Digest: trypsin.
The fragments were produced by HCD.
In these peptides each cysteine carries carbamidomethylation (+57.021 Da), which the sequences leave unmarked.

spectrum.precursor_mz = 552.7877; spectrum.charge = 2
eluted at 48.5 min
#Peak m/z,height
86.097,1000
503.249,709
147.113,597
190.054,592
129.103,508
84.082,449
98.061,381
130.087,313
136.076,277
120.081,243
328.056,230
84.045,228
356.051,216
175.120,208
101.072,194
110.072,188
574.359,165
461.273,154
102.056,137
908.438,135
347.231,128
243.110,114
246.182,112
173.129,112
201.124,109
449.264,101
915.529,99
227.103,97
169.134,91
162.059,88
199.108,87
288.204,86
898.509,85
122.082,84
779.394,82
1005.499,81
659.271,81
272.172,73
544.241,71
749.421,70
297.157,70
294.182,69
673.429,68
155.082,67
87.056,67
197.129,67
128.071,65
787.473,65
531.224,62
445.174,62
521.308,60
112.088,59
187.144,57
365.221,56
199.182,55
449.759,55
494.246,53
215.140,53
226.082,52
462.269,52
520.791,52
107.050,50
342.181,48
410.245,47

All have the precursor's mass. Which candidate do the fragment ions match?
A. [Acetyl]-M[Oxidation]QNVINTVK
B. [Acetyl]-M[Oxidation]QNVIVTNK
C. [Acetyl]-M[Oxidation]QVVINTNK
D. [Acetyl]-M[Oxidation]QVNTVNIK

A

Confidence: 0.99
Annotated peaks: 147.11 y_1, 246.18 y_2, 347.23 y_3, 461.27 y_4, 574.36 y_5, 673.43 y_6, 787.47 y_7, 915.53 y_8, 190.05 b_1, 531.22 b_4, 129.10 y_1-H2O, 130.09 y_1-NH3, 898.51 y_8-NH3, 449.26 y_8-H2O++, 449.76 y_8-NH3++, 162.06 a_1, 520.79 prec-CH4SO++, 342.18 QNV internal, 84.05 Imm-Q-NH3, 84.08 Imm-K-NH3, 86.10 Imm-L/I, 87.06 Imm-N, 101.07 Imm-Q